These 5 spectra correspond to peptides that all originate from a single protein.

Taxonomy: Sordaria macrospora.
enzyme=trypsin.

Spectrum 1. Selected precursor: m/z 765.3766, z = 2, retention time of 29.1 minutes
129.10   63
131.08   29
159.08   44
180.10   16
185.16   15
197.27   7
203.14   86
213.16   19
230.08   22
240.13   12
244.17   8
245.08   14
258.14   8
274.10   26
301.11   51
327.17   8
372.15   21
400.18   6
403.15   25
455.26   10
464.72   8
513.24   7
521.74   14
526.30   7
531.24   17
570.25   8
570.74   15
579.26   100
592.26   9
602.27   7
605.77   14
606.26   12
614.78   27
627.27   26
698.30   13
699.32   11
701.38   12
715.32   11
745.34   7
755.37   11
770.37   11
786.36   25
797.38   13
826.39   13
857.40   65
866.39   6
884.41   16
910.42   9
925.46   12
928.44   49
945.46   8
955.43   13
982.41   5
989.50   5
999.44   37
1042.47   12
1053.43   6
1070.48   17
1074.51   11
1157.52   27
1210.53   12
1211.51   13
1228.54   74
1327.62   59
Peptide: SADEKPSAAANDAVLA (99%)
Peak annotations: a_2 131.08; b_2 159.08; internal VL-CO 185.16; y_2 203.14; internal VL 213.16; internal ND 230.08; internal EK-H2O 240.13; internal DE 245.08; internal EK 258.14; b_3 274.10; internal AND 301.11; internal PSAA 327.17; internal AAND 372.15; internal NDAV 400.18; b_4 403.15; b_10++ 464.72; b_11++ 521.74; b_5 531.24; b_12-H2O++ 570.25; b_12-NH3++ 570.74; b_12++ 579.26; b_13-H2O++ 605.77; b_13-NH3++ 606.26; b_13++ 614.78; b_7-NH3 698.30; b_7 715.32; b_8 786.36; b_9 857.40; b_10-H2O 910.42; b_10 928.44; b_11 1042.47; b_12 1157.52; b_13-H2O 1210.53; b_13-NH3 1211.51; b_13 1228.54; b_14 1327.62

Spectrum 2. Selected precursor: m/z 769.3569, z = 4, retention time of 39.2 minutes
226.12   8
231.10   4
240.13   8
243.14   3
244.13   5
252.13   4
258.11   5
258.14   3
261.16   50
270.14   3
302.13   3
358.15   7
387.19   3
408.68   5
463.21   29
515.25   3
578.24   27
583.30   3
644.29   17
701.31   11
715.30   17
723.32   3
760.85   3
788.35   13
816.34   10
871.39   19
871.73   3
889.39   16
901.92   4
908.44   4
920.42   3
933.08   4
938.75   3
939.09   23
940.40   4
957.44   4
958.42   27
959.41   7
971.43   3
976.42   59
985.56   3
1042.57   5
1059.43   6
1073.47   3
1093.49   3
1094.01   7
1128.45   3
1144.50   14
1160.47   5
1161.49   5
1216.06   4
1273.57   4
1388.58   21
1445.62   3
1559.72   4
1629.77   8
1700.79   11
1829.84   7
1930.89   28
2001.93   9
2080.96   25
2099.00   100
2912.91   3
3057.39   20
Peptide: KEEGAEGSTSPATEALKDITNETHN[Deamidated]SDNK (99%)
Peak annotations: internal TE 231.10; b_2-H2O 240.13; y_2-H2O 243.14; y_2-NH3 244.13; internal PAT-H2O 252.13; internal EGA 258.11; b_2 258.14; y_2 261.16; internal PAT 270.14; internal ATE 302.13; y_6++ 358.15; b_3 387.19; y_7++ 408.68; y_4 463.21; b_5 515.25; y_5 578.24; b_6 644.29; b_7 701.31; y_6 715.30; b_15++ 723.32; b_8 788.35; y_7 816.34; b_25+++ 871.39; b_9 889.39; b_27+++ 938.75; y_17-NH3++ 957.44; b_10-H2O 958.42; b_10-NH3 959.41; b_10 976.42; y_9 1059.43; b_11 1073.47; y_20++ 1093.49; b_12 1144.50; y_10 1160.47; y_23++ 1216.06; y_11 1273.57; y_12 1388.58; b_15 1445.62; y_14 1629.77; y_15 1700.79; y_16 1829.84; y_17 1930.89; y_18 2001.93; y_19-H2O 2080.96; y_19 2099.00

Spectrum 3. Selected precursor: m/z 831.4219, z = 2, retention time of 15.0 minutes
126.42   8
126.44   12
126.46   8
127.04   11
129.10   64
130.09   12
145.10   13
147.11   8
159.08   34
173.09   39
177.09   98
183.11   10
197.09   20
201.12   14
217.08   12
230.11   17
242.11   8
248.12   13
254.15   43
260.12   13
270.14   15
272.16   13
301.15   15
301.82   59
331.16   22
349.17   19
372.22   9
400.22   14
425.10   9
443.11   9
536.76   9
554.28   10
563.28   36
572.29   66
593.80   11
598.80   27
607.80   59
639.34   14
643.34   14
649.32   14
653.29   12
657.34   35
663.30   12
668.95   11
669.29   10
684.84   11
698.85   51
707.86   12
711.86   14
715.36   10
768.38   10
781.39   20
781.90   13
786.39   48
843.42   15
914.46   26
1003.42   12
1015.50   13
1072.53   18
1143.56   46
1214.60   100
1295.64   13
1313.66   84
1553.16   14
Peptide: APTKGTTEQTGAAVTASA (99%)
Peak annotations: internal TA-CO 145.10; y_2-H2O 159.08; internal TA 173.09; y_2 177.09; internal VT-H2O 183.11; internal VT 201.12; y_3-H2O 230.11; y_3 248.12; internal AVT-H2O 254.15; internal GTT 260.12; b_3 270.14; internal AVT 272.16; internal TGAA 301.15; y_4-H2O 331.16; y_4 349.17; b_11++ 536.76; b_12-H2O++ 563.28; b_12++ 572.29; b_13-H2O++ 598.80; b_13++ 607.80; b_7-H2O 639.34; b_14++ 657.34; b_15-H2O++ 698.85; b_15++ 707.86; b_8-H2O 768.38; b_8 786.39; b_9 914.46; b_10 1015.50; b_11 1072.53; b_12 1143.56; b_13 1214.60; b_14-H2O 1295.64; b_14 1313.66

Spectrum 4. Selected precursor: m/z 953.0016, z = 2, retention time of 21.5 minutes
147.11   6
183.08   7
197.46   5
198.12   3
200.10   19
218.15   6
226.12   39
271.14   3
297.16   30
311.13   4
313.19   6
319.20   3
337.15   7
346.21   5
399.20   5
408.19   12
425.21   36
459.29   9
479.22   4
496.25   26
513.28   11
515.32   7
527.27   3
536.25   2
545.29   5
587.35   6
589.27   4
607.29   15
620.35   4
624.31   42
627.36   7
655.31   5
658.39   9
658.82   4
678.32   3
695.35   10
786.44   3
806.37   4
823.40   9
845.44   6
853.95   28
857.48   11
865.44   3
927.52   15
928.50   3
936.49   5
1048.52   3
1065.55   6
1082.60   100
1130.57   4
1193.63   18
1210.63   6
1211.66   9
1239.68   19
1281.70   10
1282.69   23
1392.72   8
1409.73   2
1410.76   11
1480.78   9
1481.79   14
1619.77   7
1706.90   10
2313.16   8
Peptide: AQPQAQAQPQAQAQLQAK (99%)
Peak annotations: y_1 147.11; b_2-NH3 183.08; internal QP-CO 198.12; b_2 200.10; y_2 218.15; internal QP 226.12; internal AQA 271.14; b_3 297.16; internal AQL 313.19; y_3 346.21; internal QAQA 399.20; b_4-NH3 408.19; b_4 425.21; y_4 459.29; b_5-NH3 479.22; b_5 496.25; y_5 587.35; b_6-NH3 607.29; b_6 624.31; y_6 658.39; b_7-NH3 678.32; b_7 695.35; y_7 786.44; b_8-NH3 806.37; b_8 823.40; y_8 857.48; b_10 1048.52; y_10-NH3 1065.55; y_10 1082.60; y_11-NH3 1193.63; y_11 1210.63; y_12 1281.70; y_13-NH3 1392.72; y_13 1409.73; y_14 1480.78; y_14 isotope 1481.79

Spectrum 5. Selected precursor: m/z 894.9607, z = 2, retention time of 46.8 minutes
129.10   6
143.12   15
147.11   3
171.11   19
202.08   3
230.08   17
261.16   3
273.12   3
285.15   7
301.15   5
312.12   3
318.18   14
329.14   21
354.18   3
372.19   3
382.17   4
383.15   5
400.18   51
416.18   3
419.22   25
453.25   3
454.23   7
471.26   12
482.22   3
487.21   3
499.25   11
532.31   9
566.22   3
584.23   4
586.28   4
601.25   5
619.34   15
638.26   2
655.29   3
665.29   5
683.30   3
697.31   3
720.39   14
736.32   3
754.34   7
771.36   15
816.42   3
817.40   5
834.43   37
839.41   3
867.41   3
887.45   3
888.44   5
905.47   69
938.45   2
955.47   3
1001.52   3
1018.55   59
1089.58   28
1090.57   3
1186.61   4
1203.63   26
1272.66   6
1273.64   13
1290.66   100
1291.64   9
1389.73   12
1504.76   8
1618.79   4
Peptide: AVNDVSNALANTSLTGNK (99%)
Peak annotations: y_1-H2O 129.10; a_2 143.12; y_1 147.11; b_2 171.11; internal SN 202.08; internal ND 230.08; y_2 261.16; internal SNA 273.12; b_3 285.15; y_3-NH3 301.15; y_3 318.18; internal VND 329.14; a_4 372.19; b_4-H2O 382.17; b_4 400.18; internal NDVS 416.18; y_4 419.22; a_5 471.26; b_5-NH3 482.22; b_5 499.25; y_5 532.31; b_6 586.28; y_6 619.34; b_7-NH3 683.30; y_7 720.39; b_8-NH3 754.34; b_8 771.36; y_8-H2O 816.42; y_8-NH3 817.40; y_8 834.43; y_9-NH3 888.44; y_9 905.47; b_10-NH3 938.45; b_10 955.47; y_10-NH3 1001.52; y_10 1018.55; y_11 1089.58; y_12-NH3 1186.61; y_12 1203.63; y_13-H2O 1272.66; y_13-NH3 1273.64; y_13 1290.66; y_14 1389.73; y_15 1504.76; y_16 1618.79

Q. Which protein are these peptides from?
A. RRM domain-containing protein (SMACR_04785, A0A8S9A4D6).

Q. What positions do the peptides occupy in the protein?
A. AVNDVSNALANTSLTGNK (15-32), SADEKPSAAANDAVLA (33-48), KEEGAEGSTSPATEALKDITNETHNSDNK (177-205), AQPQAQAQPQAQAQLQAK (347-364), APTKGTTEQTGAAVTASA (373-390).

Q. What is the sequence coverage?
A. Sequence coverage is 25% (99 of 390 residues).